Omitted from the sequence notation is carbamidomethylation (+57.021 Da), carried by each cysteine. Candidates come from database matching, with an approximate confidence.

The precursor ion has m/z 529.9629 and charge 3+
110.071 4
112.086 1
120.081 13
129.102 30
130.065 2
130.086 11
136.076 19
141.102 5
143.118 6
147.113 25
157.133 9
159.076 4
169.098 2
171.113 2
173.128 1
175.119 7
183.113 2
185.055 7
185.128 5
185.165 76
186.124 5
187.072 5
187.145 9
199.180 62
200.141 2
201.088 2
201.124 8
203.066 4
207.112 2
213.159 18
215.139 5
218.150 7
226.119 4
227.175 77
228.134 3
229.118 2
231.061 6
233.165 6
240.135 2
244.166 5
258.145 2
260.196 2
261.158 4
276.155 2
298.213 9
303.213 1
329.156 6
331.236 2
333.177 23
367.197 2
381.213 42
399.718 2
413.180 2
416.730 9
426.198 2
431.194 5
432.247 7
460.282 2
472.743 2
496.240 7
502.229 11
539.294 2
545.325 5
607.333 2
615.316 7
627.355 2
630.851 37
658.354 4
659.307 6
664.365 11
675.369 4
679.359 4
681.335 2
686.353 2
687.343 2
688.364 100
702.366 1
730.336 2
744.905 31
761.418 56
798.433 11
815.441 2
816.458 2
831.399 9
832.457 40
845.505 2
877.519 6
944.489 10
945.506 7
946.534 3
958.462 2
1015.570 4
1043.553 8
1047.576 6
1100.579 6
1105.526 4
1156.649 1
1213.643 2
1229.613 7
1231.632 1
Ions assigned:
m/z 147.113: y1+ +K
m/z 276.155: y2+ +E
m/z 333.177: y3+ +G
m/z 432.247: y4+ +V
m/z 545.325: y5+ +L
m/z 1047.576: y9+
m/z 630.851: y11++ +GR
m/z 688.364: y12++ +D
m/z 744.905: y13++ +I
m/z 213.159: b2+ +VI
m/z 1043.553: b9+
m/z 129.102: y1-H2O+
m/z 130.086: y1-NH3+
m/z 258.145: y2-H2O+
m/z 679.359: y12-H2O++
m/z 367.197: b4-H2O+
m/z 185.165: a2+
m/z 329.156: internal DGR
m/z 112.086: imm R-NH3
m/z 136.076: imm Y
First choice: VIDGRPLYELVGEK, probability 0.99
Formula: C72H118N18O22
Precursor mass error: +0.0 ppm
Explained intensity: 40%
Backbone bonds with an ion: 9 of 13
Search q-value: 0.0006
Precursor neutral mass: 1586.867 Da
Residues the ladder does not order: G4-R5, P6-E9
Probably mixed in: LLAPGFEAIK (2+, m/z 529.82): b2+ 227.175, y2+ 260.196, b3+ 298.213, y3+ 331.236, y6+ 664.365, y7+ 761.418, y8+ 832.457

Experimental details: Digestion of the proteins employed trypsin.